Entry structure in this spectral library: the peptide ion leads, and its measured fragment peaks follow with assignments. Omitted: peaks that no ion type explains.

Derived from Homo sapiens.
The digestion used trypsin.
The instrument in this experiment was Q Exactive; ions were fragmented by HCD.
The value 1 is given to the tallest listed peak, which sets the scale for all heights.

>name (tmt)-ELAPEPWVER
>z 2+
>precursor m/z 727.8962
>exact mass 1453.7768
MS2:
112.087: I = 0.05 "imm. R-NH3"
158.092: I = 0.11 "y1-NH3"
159.092: I = 0.04 "imm. W"
175.119: I = 0.67 "y1"
227.103: I = 0.13 "internal PE"
229.118: I = 0.06 "internal VE"
230.170: I = 0.51 "tag ion"
256.145: I = 0.16 "internal PW-CO"
284.139: I = 0.35 "internal PW"
287.135: I = 0.07 "y2-NH3"
304.162: I = 0.06 "y2"
324.155: I = 0.04 "internal PEP"
331.218: I = 0.31 "a1"
359.213: I = 0.68 "b1"
383.208: I = 0.15 "internal PWV"
386.204: I = 0.06 "y3-NH3"
403.230: I = 0.08 "y3"
444.302: I = 0.18 "a2"
472.298: I = 0.65 "b2"
510.235: I = 0.07 "internal PEPW"
512.250: I = 0.10 "internal EPWV"
515.339: I = 0.12 "a3"
543.335: I = 0.92 "b3"
609.304: I = 0.07 "internal PEPWV"
640.387: I = 0.06 "b4"
669.336: I = 0.19 "y5-NH3"
686.362: I = 1.00 "y5"
718.890: I = 0.04 "precursor-H2O 2+"
741.435: I = 0.17 "a5"
769.430: I = 0.93 "b5"
895.430: I = 0.05 "y7-NH3"
912.457: I = 0.47 "y7"
983.494: I = 0.30 "y8"
1024.565: I = 0.10 "a7"
1052.561: I = 0.10 "b7"
1096.578: I = 0.37 "y9"
1151.630: I = 0.05 "b8"
Probability: 0.99

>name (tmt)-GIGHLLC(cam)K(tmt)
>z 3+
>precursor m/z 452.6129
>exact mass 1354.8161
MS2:
110.071: I = 0.65 "imm. H"
133.043: I = 0.04 "imm. C(cam)"
230.170: I = 0.37 "tag ion"
287.192: I = 0.10 "b1"
297.682: I = 0.37 "b4 2+"
354.224: I = 0.04 "b5 2+"
372.281: I = 0.11 "a2"
376.276: I = 0.27 "y1"
400.276: I = 0.20 "b2"
429.302: I = 0.04 "a3"
457.298: I = 1.00 "b3"
536.307: I = 0.54 "y2"
566.362: I = 0.27 "a4"
594.357: I = 0.42 "b4"
649.392: I = 0.33 "y3"
762.475: I = 0.08 "y4"
Probability: 0.99

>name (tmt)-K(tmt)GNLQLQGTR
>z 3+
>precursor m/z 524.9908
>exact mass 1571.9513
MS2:
158.092: I = 0.22 "y1-NH3"
175.119: I = 0.45 "y1"
230.170: I = 0.52 "tag ion"
259.140: I = 0.06 "y2-NH3"
333.189: I = 0.09 "y3"
379.751: I = 0.37 "b3 2+"
436.293: I = 0.26 "b4 2+"
461.247: I = 0.11 "y4"
500.322: I = 1.00 "b5 2+"
518.990: I = 0.10 "precursor-H2O 3+"
519.317: I = 0.49 "precursor-NH3 3+"
556.864: I = 0.36 "b6 2+"
574.331: I = 0.20 "y5"
620.894: I = 0.28 "b7 2+"
649.403: I = 0.13 "b8 2+"
685.363: I = 0.08 "y6-NH3"
702.389: I = 0.12 "y6"
758.491: I = 0.08 "b3"
815.475: I = 0.07 "y7"
986.539: I = 0.13 "y9"
999.637: I = 0.13 "b5"
Probability: 0.99

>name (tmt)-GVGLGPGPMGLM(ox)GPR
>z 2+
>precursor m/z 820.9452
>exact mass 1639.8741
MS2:
158.092: I = 0.02 "y1-NH3"
175.119: I = 0.03 "y1"
230.170: I = 0.12 "tag ion"
255.145: I = 0.07 "y2-NH3"
259.197: I = 0.03 "a1"
272.172: I = 0.02 "y2"
286.122: I = 0.02 "internal GPM"
287.192: I = 0.12 "b1"
312.167: I = 0.06 "y3-NH3"
329.193: I = 0.06 "y3"
358.266: I = 0.17 "a2"
386.261: I = 0.10 "b2"
412.231: I = 0.03 "y4-CH4SO"
415.288: I = 0.01 "a3"
440.197: I = 0.02 "internal PGPMG"
443.282: I = 0.17 "b3"
525.315: I = 0.02 "y5-CH4SO"
528.372: I = 0.13 "a4"
556.367: I = 0.15 "b4"
582.337: I = 0.02 "y6-CH4SO"
613.388: I = 0.17 "b5"
767.463: I = 0.12 "b7"
788.947: I = 1.00 "precursor-CH4SO 2+"
810.430: I = 0.04 "y8-CH4SO"
867.451: I = 0.02 "y9-CH4SO"
964.505: I = 0.13 "y10-CH4SO"
967.562: I = 0.02 "a9"
995.556: I = 0.03 "b9"
1021.526: I = 0.17 "y11-CH4SO"
1052.578: I = 0.08 "b10"
1085.525: I = 0.01 "y11"
1134.610: I = 0.04 "y12-CH4SO"
1137.667: I = 0.05 "a11"
1165.661: I = 0.04 "b11"
1191.631: I = 0.14 "y13-CH4SO"
1248.699: I = 0.02 "b12-CH4SO"
1290.699: I = 0.04 "y14-CH4SO"
1305.720: I = 0.01 "b13-CH4SO"
Probability: 0.99

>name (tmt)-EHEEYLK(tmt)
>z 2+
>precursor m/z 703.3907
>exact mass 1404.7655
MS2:
110.071: I = 0.19 "imm. H"
136.076: I = 0.06 "imm. Y"
230.170: I = 1.00 "tag ion"
331.218: I = 0.19 "a1"
359.214: I = 0.43 "b1"
376.277: I = 0.46 "y1"
489.361: I = 0.15 "y2"
496.273: I = 0.19 "b2"
597.319: I = 0.16 "a3"
625.315: I = 0.39 "b3"
652.424: I = 0.24 "y3"
694.387: I = 0.09 "precursor-H2O 2+"
754.360: I = 0.31 "b4"
781.468: I = 0.26 "y4"
889.428: I = 0.11 "a5"
910.515: I = 0.17 "y5"
917.422: I = 0.27 "b5"
1030.506: I = 0.10 "b6"
1047.568: I = 0.31 "y6"
Probability: 0.99

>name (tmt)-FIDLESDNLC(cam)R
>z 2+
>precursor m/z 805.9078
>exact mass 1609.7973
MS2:
112.087: I = 0.05 "imm. R-NH3"
120.081: I = 0.05 "imm. F"
133.043: I = 0.09 "imm. C(cam)"
158.092: I = 0.10 "y1-NH3"
175.119: I = 0.45 "y1"
201.123: I = 0.04 "internal ID-CO"
229.118: I = 0.05 "internal ID"
230.078: I = 0.04 "internal DN"
230.170: I = 0.89 "tag ion"
317.109: I = 0.04 "internal SDN"
318.123: I = 0.27 "y2-NH3"
335.150: I = 0.10 "y2"
349.244: I = 0.28 "a1"
358.161: I = 0.05 "internal DLE"
377.239: I = 0.60 "b1"
430.194: I = 0.09 "internal SDNL"
431.207: I = 0.08 "y3-NH3"
448.233: I = 0.08 "y3"
462.329: I = 0.08 "a2"
490.323: I = 0.23 "b2"
545.250: I = 0.17 "y4-NH3"
562.277: I = 0.96 "y4"
605.351: I = 1.00 "b3"
677.304: I = 0.04 "y5"
718.435: I = 0.30 "b4"
764.336: I = 0.27 "y6"
797.394: I = 0.04 "precursor-NH3 2+"
819.482: I = 0.05 "a5"
847.477: I = 0.23 "b5"
893.379: I = 0.11 "y7"
934.511: I = 0.09 "b6"
1006.463: I = 0.67 "y8"
1049.537: I = 0.31 "b7"
1121.488: I = 0.21 "y9"
1135.587: I = 0.06 "a8"
1163.578: I = 0.19 "b8"
1234.573: I = 0.23 "y10"
1276.657: I = 0.04 "b9"
Probability: 0.99